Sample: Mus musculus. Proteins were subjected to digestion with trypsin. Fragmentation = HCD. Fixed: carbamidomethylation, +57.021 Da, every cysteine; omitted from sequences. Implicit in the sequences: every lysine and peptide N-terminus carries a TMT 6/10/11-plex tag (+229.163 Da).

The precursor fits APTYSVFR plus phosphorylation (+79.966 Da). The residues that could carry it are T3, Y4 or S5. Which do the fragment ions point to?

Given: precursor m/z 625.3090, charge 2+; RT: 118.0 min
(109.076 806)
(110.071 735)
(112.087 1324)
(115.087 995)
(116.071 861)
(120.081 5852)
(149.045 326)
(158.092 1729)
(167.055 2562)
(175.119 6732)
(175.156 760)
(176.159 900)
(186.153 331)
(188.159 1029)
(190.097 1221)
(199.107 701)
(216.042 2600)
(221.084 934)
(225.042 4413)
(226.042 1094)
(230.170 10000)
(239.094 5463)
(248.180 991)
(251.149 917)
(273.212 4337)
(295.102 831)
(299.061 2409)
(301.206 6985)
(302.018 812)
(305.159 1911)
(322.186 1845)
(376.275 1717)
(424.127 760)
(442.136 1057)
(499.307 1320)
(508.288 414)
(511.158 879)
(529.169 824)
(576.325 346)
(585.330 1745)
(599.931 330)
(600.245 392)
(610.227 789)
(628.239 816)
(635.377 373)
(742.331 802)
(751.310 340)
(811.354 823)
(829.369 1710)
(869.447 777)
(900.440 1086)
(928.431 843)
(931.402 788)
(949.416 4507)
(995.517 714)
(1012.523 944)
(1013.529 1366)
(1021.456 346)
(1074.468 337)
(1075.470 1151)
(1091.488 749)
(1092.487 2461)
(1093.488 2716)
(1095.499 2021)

b3 at 499.307 and y5 at 751.310 can be matched with the modification on Y4, but not with it on T3. For y4 at 508.288 and b4 at 742.331, Y4 gives a match and placement on S5 gives none. The modification is on Y4: APTY[Phospho]SVFR.

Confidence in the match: 0.90
Fragment assignments:
cleaved tag: 230.17
b1: 301.21
y1: 175.12
immonium F: 120.08
y7: 949.42
a1: 273.21
immonium Y(ph): 216.04
y2-NH3: 305.16
y2: 322.19
y1-NH3: 158.09
b5: 829.37
immonium R-NH3: 112.09
b3: 499.31
a6: 900.44
internal PTY[Phospho]: 442.14
b6: 928.43
internal PTY[Phospho]S: 529.17
b5-H2O: 811.35
internal PTY[Phospho]SV: 628.24
b4: 742.33
y7-H2O: 931.40
internal PTY[Phospho]-H2O: 424.13
y4: 508.29
prec-H3PO4^2: 576.33
y5: 751.31